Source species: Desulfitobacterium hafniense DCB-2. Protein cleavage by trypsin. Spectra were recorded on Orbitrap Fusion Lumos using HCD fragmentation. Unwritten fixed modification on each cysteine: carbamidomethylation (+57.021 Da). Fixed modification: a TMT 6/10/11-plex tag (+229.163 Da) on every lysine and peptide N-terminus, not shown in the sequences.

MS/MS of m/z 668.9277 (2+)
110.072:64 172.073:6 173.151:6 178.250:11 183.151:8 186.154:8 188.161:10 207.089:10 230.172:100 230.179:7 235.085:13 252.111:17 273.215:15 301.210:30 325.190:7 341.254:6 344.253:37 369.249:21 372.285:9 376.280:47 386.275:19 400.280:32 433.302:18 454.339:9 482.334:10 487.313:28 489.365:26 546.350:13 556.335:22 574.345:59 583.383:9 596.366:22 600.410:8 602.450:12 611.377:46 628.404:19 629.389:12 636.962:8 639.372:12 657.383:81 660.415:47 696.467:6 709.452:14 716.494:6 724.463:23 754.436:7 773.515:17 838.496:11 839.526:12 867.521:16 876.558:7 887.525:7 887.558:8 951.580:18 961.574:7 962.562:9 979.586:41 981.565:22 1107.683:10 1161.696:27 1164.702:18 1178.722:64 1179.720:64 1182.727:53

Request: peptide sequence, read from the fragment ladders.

The precursor is at m/z 668.9277, its charge is 2+, and its neutral mass is 1335.841 Da.

y ladder, starting at 19.018 for water plus a proton, read from the C-terminus:
y1 376.280: +357.262 = K(+229.16)
y2 433.302: +57.022 = G
y3 596.366: +163.064 = Y
y4 709.452: +113.086 = L/I
y5 838.496: +129.044 = E
y6 951.580: +113.084 = L/I
Beyond the last y ion, up to the whole peptide (MH+): 385.27 = R with the terminal +229.16

b ions: N-terminus first, starting mass one proton (1.007):
b1 386.275: +385.268 = R with the terminal +229.16
b3 628.404: +242.129 = a mass that would fit E + L/I
b? 961.574: +333.170 = a stretch that the mass alone does not identify
What is left from the last b ion to MH+ less water: 357.26 = K(+229.16)

RIEIYGK, calculated mass 1335.828 Da, is the peptide that was matched. The mass differences alone cannot distinguish L from I.

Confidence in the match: 99%
Labelled peaks: [(376.280, "y1 +K"), (433.302, "y2 +G"), (596.366, "y3 +Y"), (709.452, "y4 +I"), (838.496, "y5 +E"), (951.580, "y6 +I"), (386.275, "b1 +R"), (628.404, "b3 +IE"), (961.574, "b6 +IYG"), (482.334, "b2-NH3"), (611.377, "b3-NH3"), (724.463, "b4-NH3"), (887.525, "b5-NH3"), (600.410, "a3"), (660.415, "parent-NH3²⁺"), (230.172, "tag ion")]